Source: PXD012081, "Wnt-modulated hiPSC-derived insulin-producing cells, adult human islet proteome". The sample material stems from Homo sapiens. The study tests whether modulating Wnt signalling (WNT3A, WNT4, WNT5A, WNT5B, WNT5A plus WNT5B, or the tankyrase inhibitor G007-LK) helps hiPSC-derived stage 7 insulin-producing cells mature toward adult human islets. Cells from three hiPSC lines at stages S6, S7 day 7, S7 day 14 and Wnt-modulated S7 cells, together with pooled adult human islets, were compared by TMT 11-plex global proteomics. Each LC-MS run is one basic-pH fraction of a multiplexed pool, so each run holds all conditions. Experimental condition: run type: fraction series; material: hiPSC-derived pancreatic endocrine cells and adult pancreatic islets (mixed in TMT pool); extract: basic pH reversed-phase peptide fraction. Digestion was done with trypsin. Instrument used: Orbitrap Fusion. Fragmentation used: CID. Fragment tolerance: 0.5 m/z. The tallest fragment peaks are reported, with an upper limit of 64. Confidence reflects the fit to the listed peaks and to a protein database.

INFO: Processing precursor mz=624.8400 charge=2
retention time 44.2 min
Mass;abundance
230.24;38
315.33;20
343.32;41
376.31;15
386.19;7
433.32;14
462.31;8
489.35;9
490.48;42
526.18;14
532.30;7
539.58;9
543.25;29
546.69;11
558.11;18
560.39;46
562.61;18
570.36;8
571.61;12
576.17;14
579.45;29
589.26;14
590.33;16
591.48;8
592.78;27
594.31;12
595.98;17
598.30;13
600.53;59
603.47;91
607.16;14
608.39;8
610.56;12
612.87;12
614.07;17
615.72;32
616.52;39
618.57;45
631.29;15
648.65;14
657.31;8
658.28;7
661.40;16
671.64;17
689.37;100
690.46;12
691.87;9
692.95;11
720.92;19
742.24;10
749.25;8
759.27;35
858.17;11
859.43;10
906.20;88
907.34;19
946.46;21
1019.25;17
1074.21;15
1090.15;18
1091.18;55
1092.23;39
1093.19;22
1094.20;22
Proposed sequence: [TMT6plex]-LFQAPC[Carbamidomethyl]QR
Match confidence: 0.99
Precursor mass error: +0.5 ppm | Share of listed intensity explained: 39% | Protein match: Mediator of RNA polymerase II transcription subunit 27 (MED27, Q6P2C8) | Position in protein: 276-283 | Precursor neutral mass: 1247.665 Da
Ions assigned:
  689.37 b4
  906.20 y7
  560.39 y4
  618.57 b3
  490.48 b2
  343.32 b1
  759.27 y6
  615.72 p-H2O²⁺
  543.25 y4-NH3
  946.46 b6
  315.33 a1
  907.34 y7 iso1
  590.33 a3
  631.29 y5
  690.46 b4 iso1
  462.31 a2